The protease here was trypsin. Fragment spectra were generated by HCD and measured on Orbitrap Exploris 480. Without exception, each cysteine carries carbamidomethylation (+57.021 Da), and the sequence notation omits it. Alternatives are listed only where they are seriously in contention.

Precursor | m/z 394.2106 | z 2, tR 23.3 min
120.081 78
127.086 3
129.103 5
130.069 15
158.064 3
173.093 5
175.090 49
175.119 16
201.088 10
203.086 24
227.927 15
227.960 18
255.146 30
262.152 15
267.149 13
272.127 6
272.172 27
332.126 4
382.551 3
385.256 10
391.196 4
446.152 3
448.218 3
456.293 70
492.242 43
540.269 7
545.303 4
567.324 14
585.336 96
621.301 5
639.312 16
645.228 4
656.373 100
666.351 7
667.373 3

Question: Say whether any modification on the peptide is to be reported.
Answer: Yes (deamidation on Q3).

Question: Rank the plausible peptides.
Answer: MAQ(deam)ALPR 0.99

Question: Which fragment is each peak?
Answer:
- 173.093: internal AQ(deam)-CO
- 175.090: a2
- 175.119: y1
- 201.088: internal AQ(deam)
- 203.086: b2
- 255.146: y2-NH3
- 272.172: y2
- 332.126: b3
- 385.256: y3
- 456.293: y4
- 585.336: y5
- 656.373: y6

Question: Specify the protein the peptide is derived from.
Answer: Synapsin-1 (SYN1, A0A0P6JH23, Heterocephalus glaber), residues 414 to 420 (not unique: other genes encoding it, 1).

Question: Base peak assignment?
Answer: Assignment for m/z 656.373: y6, i.e. the last 6 residues (AQALPR), charge 1+.